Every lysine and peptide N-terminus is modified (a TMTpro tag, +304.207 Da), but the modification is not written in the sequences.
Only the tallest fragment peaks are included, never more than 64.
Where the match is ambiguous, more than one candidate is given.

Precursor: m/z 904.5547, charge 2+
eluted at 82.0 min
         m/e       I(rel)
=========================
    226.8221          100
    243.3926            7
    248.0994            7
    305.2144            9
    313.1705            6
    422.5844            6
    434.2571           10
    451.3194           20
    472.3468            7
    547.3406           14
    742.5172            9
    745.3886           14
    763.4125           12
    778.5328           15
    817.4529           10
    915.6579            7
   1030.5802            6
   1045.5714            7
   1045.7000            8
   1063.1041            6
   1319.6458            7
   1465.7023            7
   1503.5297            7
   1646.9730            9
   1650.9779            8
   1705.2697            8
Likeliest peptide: ELSEGPITLIK
Reliability: high
Other possibilities: none in contention
Chemical formula: C70[13C]14H144N14[15N]4O24 | Error: -0.2 ppm | Intensity explained: 29% | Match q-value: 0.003 | Protein: Beta sliding clamp (dnaN, Q6MRS0) | Location: 80-90 | Taxon: Bdellovibrio bacteriovorus
Annotation: y1 at 451.3194 | y4 at 778.5328 | y7 at 1045.7000 | b1 at 434.2571 | b2 at 547.3406 | b4 at 763.4125 | b7 at 1030.5802 | intact tag at 305.2144

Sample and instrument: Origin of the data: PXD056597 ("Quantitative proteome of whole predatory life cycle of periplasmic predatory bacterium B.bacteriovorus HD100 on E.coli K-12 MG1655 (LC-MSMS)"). Sample species: Bdellovibrio bacteriovorus HD100. The sample: strain: HD100 and K-12 MG1655; material: cell pellet; genotype: wild type; medium: Ca/HEPES buffer. Proteins were proteolysed with trypsin. Which instrument? Orbitrap Fusion Lumos.